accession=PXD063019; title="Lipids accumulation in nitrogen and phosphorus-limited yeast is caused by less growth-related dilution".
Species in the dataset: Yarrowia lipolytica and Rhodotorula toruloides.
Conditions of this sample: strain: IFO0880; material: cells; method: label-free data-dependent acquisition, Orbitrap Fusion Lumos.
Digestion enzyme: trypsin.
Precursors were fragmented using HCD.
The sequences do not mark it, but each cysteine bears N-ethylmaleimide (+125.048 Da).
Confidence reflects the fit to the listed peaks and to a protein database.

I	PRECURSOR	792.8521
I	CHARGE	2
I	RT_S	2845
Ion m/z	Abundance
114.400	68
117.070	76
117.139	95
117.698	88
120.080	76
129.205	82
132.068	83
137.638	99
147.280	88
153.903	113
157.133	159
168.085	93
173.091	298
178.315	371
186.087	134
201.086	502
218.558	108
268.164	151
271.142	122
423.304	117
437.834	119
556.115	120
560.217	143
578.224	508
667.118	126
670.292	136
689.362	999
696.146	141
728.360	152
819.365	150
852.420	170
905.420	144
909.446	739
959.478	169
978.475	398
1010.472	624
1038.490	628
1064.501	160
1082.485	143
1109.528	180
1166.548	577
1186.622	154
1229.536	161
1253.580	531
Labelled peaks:
689.362  y6
852.420  y7 +Y
909.446  y8 +G
1038.490  y9 +E
1109.528  y10 +A
1166.548  y11 +G
1253.580  y12 +S
201.086  b2 +AE
173.091  a2
Proposed peptide: AEMSGAEGYPSWTAK (99%)
PTMs: none
Precursor mass error: -1.9 ppm
Cleavages seen: 8 of 14
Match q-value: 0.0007
Neutral mass: 1583.690 Da
Order taken from the database: A1-E2, P10-K15